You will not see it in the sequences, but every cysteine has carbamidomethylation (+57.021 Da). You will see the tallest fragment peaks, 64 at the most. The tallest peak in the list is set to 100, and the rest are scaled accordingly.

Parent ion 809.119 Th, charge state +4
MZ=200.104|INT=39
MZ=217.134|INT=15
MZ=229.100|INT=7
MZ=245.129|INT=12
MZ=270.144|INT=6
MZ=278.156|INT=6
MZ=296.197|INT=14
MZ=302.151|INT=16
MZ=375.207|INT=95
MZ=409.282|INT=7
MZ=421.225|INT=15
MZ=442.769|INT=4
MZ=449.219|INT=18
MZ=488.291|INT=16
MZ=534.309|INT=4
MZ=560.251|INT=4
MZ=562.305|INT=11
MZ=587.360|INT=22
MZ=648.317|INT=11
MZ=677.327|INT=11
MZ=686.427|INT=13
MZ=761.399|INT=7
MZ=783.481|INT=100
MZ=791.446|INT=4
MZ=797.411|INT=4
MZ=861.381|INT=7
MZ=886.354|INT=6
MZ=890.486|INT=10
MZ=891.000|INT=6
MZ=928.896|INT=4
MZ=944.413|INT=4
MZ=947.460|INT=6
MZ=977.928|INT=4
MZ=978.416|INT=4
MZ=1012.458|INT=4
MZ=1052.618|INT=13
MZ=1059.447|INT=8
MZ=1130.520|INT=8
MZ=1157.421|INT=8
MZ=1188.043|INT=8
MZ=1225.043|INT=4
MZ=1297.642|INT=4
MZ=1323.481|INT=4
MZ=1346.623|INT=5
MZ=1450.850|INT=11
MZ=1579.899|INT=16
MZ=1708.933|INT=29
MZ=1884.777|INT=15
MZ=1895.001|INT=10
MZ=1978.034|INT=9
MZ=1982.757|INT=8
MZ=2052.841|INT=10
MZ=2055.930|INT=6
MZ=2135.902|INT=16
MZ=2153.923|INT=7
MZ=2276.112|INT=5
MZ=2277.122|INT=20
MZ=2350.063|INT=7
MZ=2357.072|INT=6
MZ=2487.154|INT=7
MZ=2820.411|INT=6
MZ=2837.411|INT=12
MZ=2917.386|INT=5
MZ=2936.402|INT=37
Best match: AQPFGFIDS[Phospho]DT[Phospho]DAEEERIPATPVVIPMK
Conf.: 99%
Alternatives: n/a
Modifications: phosphorylation on S9 and phosphorylation on T11; Molecular formula: C137H215N33O51P2S; Bond coverage: 16 of 27; Protein's organism: Homo sapiens; Measured neutral mass: 3232.447 Da; Order not shown by the fragments: A1-Q2, P3-F6, D8-T11, E16-I18, P19-A20, M27-K28
Ion assignments: y_2 (278.156); y_3 (375.207); y_4 (488.291); y_5 (587.360); y_6 (686.427); y_7 (783.481); y_8 2+ (442.769); y_10 (1052.618); y_13 (1450.850); y_14 (1579.899); y_15 (1708.933); y_16 2+ (890.486); y_17 (1895.001); b_2 (200.104); b_6 (648.317); b_7 (761.399); y_18-H3PO4 (1978.034); y_21-H3PO4 2+ (1188.043); y_24-H3PO4 2+ (1346.623); y_26-H3PO4 (2936.402); PF-CO internal (217.134); PM internal (229.100); PF internal (245.129); PAT internal (270.144); PVV internal (296.197); PFG internal (302.151); PVVI internal (409.282); PFGF internal (449.219); PFGFI internal (562.305); PFGFID internal (677.327)

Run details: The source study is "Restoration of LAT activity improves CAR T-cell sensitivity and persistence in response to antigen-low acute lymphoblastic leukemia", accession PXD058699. This sample is of Homo sapiens origin. The proteins had been digested by trypsin. MS/MS acquired on Q Exactive HF-X. Note that fragments of known charge are reported as if singly charged.